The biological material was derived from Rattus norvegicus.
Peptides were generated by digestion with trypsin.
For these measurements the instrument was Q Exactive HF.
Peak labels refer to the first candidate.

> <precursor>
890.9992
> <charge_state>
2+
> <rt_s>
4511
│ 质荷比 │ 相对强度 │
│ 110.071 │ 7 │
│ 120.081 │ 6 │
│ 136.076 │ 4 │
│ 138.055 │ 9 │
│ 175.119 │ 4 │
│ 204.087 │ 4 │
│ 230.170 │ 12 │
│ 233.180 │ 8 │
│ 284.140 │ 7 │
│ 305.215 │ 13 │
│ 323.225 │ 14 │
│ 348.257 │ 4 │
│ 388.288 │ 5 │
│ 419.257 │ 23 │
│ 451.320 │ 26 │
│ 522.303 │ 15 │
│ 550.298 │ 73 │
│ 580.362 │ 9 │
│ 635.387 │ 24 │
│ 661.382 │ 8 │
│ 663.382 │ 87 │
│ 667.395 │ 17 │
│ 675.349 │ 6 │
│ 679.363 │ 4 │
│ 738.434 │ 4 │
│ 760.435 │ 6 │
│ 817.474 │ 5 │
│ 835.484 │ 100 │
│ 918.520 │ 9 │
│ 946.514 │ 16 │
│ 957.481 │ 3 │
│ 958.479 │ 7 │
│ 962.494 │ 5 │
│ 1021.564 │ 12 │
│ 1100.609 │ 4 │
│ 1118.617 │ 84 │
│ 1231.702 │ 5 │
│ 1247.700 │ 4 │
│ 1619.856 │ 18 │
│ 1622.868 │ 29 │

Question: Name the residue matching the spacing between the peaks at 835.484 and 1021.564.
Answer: The gap comes to 186.080. The residue that fits is tryptophan (W), residue mass 186.079.

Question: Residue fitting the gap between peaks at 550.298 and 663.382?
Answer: Measured gap 113.084 versus residue mass 113.084: a match to leucine or isoleucine (L/I).

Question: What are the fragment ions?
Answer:
| m/z | ion |
|---|---|
| 284.140 | int(PW) |
| 305.215 | tag ion |
| 419.257 | b1 |
| 451.320 | y1 |
| 522.303 | a2 |
| 550.298 | b2 |
| 580.362 | y2 |
| 635.387 | a3 |
| 663.382 | b3 |
| 667.395 | y3 |
| 738.434 | y4 |
| 760.435 | b4 |
| 817.474 | y5-H2O |
| 835.484 | y5 |
| 918.520 | a5 |
| 946.514 | b5 |
| 1021.564 | y6 |
| 1100.609 | y7-H2O |
| 1118.617 | y7 |
| 1231.702 | y8 |

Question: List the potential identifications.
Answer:
1. [TMTpro]-NMIPWPASEK[TMTpro] (prob. 99%)

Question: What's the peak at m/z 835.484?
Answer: The peak at m/z 835.484 is assigned to y5, which represents the last 5 residues (PASEK), charge 1+.